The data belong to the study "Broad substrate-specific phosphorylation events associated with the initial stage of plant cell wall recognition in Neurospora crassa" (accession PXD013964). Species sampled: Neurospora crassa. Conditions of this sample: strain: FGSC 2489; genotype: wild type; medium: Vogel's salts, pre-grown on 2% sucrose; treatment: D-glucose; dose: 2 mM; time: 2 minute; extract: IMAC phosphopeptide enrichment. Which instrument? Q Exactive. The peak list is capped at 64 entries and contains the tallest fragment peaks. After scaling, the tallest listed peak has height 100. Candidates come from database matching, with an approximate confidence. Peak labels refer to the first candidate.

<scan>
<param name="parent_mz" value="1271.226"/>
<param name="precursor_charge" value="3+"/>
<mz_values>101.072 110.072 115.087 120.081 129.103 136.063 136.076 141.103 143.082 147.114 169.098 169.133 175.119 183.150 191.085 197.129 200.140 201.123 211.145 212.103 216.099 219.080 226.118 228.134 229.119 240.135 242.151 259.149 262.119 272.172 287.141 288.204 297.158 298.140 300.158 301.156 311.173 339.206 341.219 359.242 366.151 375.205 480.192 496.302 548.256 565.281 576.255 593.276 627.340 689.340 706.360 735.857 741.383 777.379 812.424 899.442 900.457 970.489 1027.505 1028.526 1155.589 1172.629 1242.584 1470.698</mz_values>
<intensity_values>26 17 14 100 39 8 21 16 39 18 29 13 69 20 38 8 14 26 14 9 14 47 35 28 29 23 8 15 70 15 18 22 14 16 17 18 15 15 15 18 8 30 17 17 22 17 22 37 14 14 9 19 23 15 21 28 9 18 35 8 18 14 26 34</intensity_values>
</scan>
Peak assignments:
175.119: y1 +R
288.204: y2 +L
359.242: y3 +A
496.302: y4 +H
627.340: y5 +M
741.383: y6 +N
812.424: y7 +A
899.442: y8 +S
970.489: y9 +A
1027.505: y10 +G
1470.698: y14
735.857: y14++
219.080: b2 +SM
366.151: b3 +F
480.192: b4 +N
593.276: b5 +L
706.360: b6 +L
777.379: y15-H3PO4++
576.255: b5-NH3
689.340: b6-NH3
191.085: a2
565.281: a5
169.133: PV-CO internal
197.129: PV internal
200.140: NL-CO internal
201.123: VT internal
216.099: SQ internal
228.134: NL internal
262.119: FN internal
301.156: TAQ internal
341.219: NLL internal
375.205: FNL internal
101.072: Imm-Q
110.072: Imm-H
120.081: Imm-F
900.457: y8 13C
1028.526: y10 13C
Top candidate: SMFNLLC(cam)VSETAQS(ph)PVTGAST(ph)PMSQGASANMHALR
Conf.: 35%
Other candidates: SMFNLLC(cam)VS(ph)ETAQSPVTGAST(ph)PMSQGASANMHALR (10%); SMFNLLC(cam)VS(ph)ETAQS(ph)PVTGASTPMSQGASANMHALR (10%); SMFNLLC(cam)VSETAQSPVTGAS(ph)T(ph)PMSQGASANMHALR (10%); another sequence or form (35%)